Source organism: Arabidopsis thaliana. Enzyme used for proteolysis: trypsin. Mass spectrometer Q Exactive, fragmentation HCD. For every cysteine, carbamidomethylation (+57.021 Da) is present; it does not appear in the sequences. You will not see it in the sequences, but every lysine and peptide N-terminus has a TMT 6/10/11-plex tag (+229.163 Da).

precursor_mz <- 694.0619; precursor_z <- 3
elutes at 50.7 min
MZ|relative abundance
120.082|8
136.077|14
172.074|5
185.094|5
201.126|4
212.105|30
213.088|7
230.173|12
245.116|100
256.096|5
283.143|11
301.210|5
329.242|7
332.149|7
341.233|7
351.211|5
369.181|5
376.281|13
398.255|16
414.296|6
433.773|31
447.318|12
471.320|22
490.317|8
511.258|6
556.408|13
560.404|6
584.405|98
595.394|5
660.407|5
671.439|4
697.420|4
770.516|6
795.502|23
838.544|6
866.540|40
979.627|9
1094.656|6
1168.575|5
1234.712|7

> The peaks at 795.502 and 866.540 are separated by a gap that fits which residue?
It works out to 71.038, which fits alanine (A) (residue mass 71.037).

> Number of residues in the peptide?
Residue count: 19.

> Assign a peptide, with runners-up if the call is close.
  ALGLPNAIDGTLVGNLSPE (very strong, 99%)

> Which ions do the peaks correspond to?
245.116: y2
584.405: b4
866.540: b7
212.105: internal-PN
795.502: b6
471.320: b3
556.408: a4
230.173: cleaved tag
283.143: internal-PNA
979.627: b8
332.149: y3
1234.712: b11-H2O
511.258: internal-PNAID
838.544: a7
1094.656: b9
414.296: b2
185.094: internal-SP
301.210: b1
172.074: internal-GN
201.126: internal-LS

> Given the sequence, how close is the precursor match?
The theoretical value, m/z 694.0544, yields a relative error of +10.8 ppm.

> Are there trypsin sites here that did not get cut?
The peptide contains none.

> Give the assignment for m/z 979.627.
At m/z 979.627 the ion is b8, which denotes the first 8 residues (ALGLPNAI), charge 1+.

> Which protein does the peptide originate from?
Thiamine thiazole synthase, chloroplastic (THI1, Q38814), residues 317 to 335; the same sequence is also encoded elsewhere (other genes: 1).